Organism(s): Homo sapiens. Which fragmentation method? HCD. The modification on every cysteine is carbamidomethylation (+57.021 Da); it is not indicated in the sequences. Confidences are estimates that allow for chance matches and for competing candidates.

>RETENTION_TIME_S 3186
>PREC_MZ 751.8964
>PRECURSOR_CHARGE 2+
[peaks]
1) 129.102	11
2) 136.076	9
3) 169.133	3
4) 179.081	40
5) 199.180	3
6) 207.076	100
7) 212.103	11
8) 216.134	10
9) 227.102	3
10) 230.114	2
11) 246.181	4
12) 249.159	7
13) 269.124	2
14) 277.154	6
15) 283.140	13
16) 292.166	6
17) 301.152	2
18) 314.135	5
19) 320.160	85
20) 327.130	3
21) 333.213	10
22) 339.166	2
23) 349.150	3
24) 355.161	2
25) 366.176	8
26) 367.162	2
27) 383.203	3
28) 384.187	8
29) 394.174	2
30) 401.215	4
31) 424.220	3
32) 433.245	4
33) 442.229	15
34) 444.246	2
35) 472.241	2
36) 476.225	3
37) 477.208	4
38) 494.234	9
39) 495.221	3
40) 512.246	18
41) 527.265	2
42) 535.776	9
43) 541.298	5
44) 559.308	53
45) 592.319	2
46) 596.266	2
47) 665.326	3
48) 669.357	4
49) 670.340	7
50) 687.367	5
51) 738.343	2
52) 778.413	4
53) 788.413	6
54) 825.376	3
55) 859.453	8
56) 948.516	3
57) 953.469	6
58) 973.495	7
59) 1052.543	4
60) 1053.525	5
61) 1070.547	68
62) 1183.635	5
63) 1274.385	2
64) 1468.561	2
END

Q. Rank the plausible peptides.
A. (carb)-YLIPNATQPESKV
ID confidence: almost certain, 99%

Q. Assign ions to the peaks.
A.
  246.181 y2 +KV
  333.213 y3 +S
  559.308 y5 +PE
  687.367 y6 +Q
  788.413 y7 +T
  859.453 y8 +A
  973.495 y9 +N
  1070.547 y10 +P
  535.776 y10^2+
  1183.635 y11 +I
  592.319 y11^2+
  207.076 b1 +(carb)-Y
  320.160 b2 +L
  433.245 b3 +I
  444.246 y4-18
  541.298 y5-18
  669.357 y6-18
  670.340 y6-17
  1052.543 y10-18
  1053.525 y10-17
  527.265 y10-17^2+
  179.081 a1
  292.166 a2
  212.103 internal-PN
  216.134 internal-SK
  227.102 internal-PE
  230.114 internal-TQ
  283.140 internal-PNA
  301.152 internal-ATQ
  314.135 internal-PES
  355.161 internal-QPE
  384.187 internal-PNAT
  442.229 internal-PESK
  512.246 internal-PNATQ
  136.076 Y immonium

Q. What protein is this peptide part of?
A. 14-3-3 protein beta/alpha (YWHAB, P31946), residues 106 to 118.

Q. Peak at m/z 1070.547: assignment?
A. m/z 1070.547: y10, the last 10 residues (PNATQPESKV), charge 1+.

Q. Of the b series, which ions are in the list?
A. b1, b2 and b3.